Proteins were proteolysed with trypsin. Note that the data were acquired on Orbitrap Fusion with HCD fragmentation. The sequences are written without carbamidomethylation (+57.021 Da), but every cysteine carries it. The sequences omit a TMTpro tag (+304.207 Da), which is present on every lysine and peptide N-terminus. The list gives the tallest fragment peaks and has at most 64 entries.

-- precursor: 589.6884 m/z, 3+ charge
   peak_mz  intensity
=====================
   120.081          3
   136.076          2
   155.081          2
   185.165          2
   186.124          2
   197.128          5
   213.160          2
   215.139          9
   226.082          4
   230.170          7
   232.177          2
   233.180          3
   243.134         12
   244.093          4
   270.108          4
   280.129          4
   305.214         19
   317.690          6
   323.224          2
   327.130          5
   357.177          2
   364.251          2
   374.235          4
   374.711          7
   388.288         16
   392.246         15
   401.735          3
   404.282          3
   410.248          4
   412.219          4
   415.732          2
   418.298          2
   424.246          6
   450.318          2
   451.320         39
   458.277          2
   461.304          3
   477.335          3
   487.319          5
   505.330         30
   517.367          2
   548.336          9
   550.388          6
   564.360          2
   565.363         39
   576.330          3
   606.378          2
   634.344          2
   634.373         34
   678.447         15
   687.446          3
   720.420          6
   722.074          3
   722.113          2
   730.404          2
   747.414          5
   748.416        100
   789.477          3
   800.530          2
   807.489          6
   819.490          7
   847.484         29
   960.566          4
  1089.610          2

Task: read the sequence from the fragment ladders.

The precursor sits at m/z 589.6884 with charge 3+, so the neutral mass is 1766.043 Da.

The y-ion series, read from the C-terminus, with a start of 19.018 (water plus a proton):
y1 451.320: +432.302 = K(+304.21)
y2 565.363: +114.043 = N
y3 678.447: +113.084 = L/I
y4 807.489: +129.042 = E
How far from the last y ion to MH+? 959.56 = an unassigned stretch

The b ions, taken from the N-terminus, build up from a proton (1.007):
b1 392.246: +391.239 = S with the terminal +304.21
b2 505.330: +113.084 = L/I
b3 634.373: +129.043 = E
b4 748.416: +114.043 = N
b5 847.484: +99.068 = V
b6 960.566: +113.082 = L/I
b7 1089.610: +129.044 = E
What remains between the final b ion and the whole peptide (MH+, less water)? 659.43 = an unassigned stretch

SLENVLEINK is the matched peptide, and its calculated mass is 1766.043 Da. These steps cannot tell L from I.

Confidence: 99%
Peaks accounted for:
int(VL-CO) 185.165
int(VL) 213.160
int(LE-CO) 215.139
int(EN-H2O) 226.082
int(LE) 243.134
int(EN) 244.093
intact tag 305.214
int(LEN) 357.177
a1 364.251
b1 392.246
y1 451.320
a2 477.335
b2-H2O 487.319
b2 505.330
y2-NH3 548.336
y2 565.363
a3 606.378
b3 634.373
y3 678.447
a4 720.420
b4-H2O 730.404
b4 748.416
y4-H2O 789.477
y4 807.489
a5 819.490
b5 847.484
b6 960.566
b7 1089.610